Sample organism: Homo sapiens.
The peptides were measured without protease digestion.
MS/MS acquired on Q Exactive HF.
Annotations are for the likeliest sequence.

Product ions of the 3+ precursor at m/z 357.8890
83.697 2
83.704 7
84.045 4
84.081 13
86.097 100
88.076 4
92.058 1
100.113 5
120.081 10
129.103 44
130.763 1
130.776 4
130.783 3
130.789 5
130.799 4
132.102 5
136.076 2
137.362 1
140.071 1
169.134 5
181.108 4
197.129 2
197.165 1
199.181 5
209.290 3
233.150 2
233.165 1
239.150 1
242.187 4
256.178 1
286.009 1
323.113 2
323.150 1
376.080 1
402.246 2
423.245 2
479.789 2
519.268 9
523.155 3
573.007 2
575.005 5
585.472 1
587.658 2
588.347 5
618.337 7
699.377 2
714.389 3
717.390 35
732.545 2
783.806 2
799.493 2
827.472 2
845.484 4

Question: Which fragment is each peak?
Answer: 132.102 y(1) | 233.150 y(2) | 588.347 y(5) | 717.390 y(6) | 845.484 y(7) | 423.245 y(7)++ | 479.789 y(8)++ | 699.377 y(6)-H2O | 827.472 y(7)-H2O | 169.134 b(3)-H2O++ | 199.181 a(2) | 242.187 internal-LK | 84.045 Imm-E-H2O | 84.081 Imm-K-NH3 | 86.097 Imm-L/I

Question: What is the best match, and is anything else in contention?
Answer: ILKEQRATL
Probability correct: 99%
Close rivals: none